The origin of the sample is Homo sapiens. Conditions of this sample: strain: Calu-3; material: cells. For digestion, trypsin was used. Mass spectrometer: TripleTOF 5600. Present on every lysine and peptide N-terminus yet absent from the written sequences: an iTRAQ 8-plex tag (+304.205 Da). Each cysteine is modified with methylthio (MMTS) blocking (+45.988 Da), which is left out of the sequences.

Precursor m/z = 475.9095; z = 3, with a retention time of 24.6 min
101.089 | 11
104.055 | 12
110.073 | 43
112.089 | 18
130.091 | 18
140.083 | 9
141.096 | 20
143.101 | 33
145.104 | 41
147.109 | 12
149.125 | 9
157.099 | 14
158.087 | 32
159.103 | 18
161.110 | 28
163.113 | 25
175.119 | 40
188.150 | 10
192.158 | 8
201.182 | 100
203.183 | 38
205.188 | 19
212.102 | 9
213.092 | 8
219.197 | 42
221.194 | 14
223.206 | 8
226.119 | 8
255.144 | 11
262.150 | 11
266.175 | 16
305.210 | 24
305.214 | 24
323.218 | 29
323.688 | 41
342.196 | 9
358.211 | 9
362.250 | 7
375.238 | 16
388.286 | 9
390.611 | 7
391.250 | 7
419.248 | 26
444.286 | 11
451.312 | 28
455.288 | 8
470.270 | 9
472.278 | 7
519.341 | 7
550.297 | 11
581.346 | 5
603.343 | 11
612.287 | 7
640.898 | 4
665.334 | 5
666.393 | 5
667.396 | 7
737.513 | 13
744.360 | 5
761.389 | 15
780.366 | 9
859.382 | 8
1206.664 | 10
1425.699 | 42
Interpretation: NMDDDRLSR
ID confidence: 99%
Formula: C49[13C]7H96N19[15N]O21S
Source protein: Eukaryotic translation initiation factor 3 subunit A (EIF3A, Q14152)
Location: 1142-1150
Organism: Homo sapiens
Neutral mass: 1424.707 Da
Order taken from the database: none
Ion assignments: 175.119 is y1 | 262.150 is y2 | 375.238 is y3 | 266.175 is y4 2+ | 323.688 is y5 2+ | 761.389 is y6 | 419.248 is b1 | 550.297 is b2 | 665.334 is b3 | 358.211 is y3-NH3 | 744.360 is y6-NH3 | 859.382 is y7-NH3 | 104.055 is M immonium | 305.214 is tag ion